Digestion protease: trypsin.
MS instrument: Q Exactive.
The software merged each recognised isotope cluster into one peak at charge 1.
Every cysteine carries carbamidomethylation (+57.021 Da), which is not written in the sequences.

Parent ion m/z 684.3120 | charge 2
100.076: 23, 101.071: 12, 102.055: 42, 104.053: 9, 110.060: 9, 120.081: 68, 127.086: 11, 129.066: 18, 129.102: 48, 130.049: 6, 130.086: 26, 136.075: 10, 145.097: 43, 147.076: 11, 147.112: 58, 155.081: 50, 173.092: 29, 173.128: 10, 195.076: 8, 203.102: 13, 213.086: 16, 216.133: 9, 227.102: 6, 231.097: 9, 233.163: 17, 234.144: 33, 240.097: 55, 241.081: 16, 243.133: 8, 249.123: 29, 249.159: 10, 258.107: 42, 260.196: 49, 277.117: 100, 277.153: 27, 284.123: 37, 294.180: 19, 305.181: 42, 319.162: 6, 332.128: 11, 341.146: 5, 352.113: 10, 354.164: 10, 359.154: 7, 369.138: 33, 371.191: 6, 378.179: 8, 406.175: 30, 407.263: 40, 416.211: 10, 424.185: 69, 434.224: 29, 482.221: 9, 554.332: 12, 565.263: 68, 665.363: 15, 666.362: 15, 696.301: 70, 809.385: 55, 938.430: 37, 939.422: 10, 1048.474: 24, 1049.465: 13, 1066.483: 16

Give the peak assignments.
147.112 -> y1+ +K, 234.144 -> y2+ +S, 305.181 -> y3+ +A, 434.224 -> y4+ +E, 565.263 -> y5+ +M, 696.301 -> y6+ +M, 809.385 -> y7+ +L, 938.430 -> y8+ +E, 1066.483 -> y9+ +Q, 173.092 -> b2+ +AT, 129.102 -> y1-H2O+, 130.086 -> y1-NH3+, 216.133 -> y2-H2O+, 416.211 -> y4-H2O+, 1048.474 -> y9-H2O+, 1049.465 -> y9-NH3+, 155.081 -> b2-H2O+, 284.123 -> b3-H2O+, 145.097 -> a2+, 332.128 -> int. MEA, 341.146 -> int. TEQ-H2O, 359.154 -> int. TEQ, 371.191 -> int. QEL, 101.071 -> imm Q, 102.055 -> imm E, 104.053 -> imm M

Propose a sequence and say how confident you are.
{"ATEQELMMEASK": "very high"}

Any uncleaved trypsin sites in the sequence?
The peptide contains none.

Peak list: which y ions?
y1, y2, y3, y4, y5, y6, y7, y8 and y9.

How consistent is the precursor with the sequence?
The expected m/z is 684.3127, making the error -1.0 ppm.

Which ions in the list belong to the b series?
b2.